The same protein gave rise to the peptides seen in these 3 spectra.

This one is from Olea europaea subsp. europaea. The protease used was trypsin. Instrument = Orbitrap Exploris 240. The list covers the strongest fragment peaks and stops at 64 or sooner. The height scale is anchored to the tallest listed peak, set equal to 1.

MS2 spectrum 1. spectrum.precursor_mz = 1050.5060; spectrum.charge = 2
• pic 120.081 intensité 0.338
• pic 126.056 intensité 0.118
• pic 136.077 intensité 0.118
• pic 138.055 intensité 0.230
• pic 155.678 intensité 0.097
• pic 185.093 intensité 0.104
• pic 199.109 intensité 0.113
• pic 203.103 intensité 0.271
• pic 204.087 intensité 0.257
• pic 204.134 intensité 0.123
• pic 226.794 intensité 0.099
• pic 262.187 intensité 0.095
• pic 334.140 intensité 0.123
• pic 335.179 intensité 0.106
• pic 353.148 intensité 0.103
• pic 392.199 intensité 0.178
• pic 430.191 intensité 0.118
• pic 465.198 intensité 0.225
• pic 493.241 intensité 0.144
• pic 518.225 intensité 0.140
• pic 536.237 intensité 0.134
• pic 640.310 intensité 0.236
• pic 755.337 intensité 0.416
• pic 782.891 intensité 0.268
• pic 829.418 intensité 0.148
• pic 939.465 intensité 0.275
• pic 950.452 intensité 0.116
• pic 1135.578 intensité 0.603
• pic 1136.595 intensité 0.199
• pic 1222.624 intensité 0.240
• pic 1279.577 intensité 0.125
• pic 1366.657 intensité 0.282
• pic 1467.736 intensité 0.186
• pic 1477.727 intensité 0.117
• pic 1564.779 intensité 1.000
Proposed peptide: TTFDAPTGSSPVAIDFTGMGK, very strong
Peak assignments: 204.134 is y2; 335.179 is y3; 392.199 is y4; 493.241 is y5; 640.310 is y6; 755.337 is y7; 939.465 is y9; 1135.578 is y11; 1222.624 is y12; 1366.657 is y14; 1467.736 is y15; 1564.779 is y16; 782.891 is y16(2+); 203.103 is b2; 465.198 is b4; 536.237 is b5; 185.093 is b2-H2O; 518.225 is b5-H2O; 199.109 is internal PT; 334.140 is internal FDA; 430.191 is internal PTGSS; 120.081 is immonium F

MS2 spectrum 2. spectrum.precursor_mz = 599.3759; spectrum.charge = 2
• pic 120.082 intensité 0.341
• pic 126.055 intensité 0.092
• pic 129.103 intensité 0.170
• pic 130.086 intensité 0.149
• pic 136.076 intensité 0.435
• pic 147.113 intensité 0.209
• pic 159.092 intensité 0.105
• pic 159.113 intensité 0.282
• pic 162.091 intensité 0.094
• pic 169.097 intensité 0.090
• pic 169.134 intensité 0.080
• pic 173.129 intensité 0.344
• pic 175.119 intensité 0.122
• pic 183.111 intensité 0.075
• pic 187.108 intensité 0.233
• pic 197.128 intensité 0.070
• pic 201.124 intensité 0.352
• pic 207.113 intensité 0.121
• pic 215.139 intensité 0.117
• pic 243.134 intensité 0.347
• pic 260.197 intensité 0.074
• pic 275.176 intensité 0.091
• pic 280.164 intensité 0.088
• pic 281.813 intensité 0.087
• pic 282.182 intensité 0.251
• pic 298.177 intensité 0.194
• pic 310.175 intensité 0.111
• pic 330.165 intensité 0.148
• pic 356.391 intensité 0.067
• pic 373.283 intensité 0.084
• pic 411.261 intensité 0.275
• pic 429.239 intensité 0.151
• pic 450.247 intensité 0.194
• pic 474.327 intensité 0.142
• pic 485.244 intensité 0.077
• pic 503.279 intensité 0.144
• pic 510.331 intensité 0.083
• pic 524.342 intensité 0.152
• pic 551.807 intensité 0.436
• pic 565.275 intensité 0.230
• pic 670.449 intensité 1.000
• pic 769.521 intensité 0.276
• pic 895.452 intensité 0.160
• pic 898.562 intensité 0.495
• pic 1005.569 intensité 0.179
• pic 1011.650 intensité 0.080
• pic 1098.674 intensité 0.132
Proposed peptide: VSIEVPVTLIK, very strong
Peak assignments: 147.113 is y1; 260.197 is y2; 373.283 is y3; 474.327 is y4; 670.449 is y6; 769.521 is y7; 898.562 is y8; 1011.650 is y9; 1098.674 is y10; 187.108 is b2; 429.239 is b4; 129.103 is y1-H2O; 130.086 is y1-NH3; 169.097 is b2-H2O; 282.182 is b3-H2O; 159.113 is a2; 280.164 is internal PVT-H2O; 298.177 is internal PVT; 330.165 is internal SIE; 411.261 is internal PVTL; 524.342 is internal PVTLI

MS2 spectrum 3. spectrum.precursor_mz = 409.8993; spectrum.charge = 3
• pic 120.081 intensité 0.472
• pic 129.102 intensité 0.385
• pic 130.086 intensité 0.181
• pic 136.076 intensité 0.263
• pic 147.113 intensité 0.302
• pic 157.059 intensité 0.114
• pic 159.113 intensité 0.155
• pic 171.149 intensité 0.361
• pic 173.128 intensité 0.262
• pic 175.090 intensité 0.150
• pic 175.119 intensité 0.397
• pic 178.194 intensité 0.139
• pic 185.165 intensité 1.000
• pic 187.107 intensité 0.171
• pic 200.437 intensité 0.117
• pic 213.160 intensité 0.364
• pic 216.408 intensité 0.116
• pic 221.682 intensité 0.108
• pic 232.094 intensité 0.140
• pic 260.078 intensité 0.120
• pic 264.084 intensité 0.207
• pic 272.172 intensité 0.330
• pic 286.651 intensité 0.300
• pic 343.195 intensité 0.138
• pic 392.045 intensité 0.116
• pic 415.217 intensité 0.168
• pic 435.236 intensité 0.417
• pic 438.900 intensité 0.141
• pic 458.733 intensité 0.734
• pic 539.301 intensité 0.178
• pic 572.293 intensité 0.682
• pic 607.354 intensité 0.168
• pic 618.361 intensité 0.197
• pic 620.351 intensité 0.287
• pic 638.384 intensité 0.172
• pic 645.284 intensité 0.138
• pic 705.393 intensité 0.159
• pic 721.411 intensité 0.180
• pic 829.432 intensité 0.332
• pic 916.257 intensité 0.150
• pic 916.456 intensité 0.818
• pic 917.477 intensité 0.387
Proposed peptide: VLVSGSIHYPR, very strong
Peak assignments: 175.119 is y1; 272.172 is y2; 435.236 is y3; 572.293 is y4; 286.651 is y4(2+); 343.195 is y5(2+); 829.432 is y7; 415.217 is y7(2+); 916.456 is y8; 458.733 is y8(2+); 213.160 is b2; 638.384 is b7-H2O; 185.165 is a2; 159.113 is internal VS-CO; 187.107 is internal VS; 232.094 is internal SGS; 136.076 is immonium Y

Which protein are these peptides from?
Beta-galactosidase (OLEA9_A061726, A0A8S0S0I1).

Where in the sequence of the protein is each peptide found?
VLVSGSIHYPR (47-57), VSIEVPVTLIK (536-546), TTFDAPTGSSPVAIDFTGMGK (634-654).

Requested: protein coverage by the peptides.
The protein has 851 residues and they cover 43 of them (5%).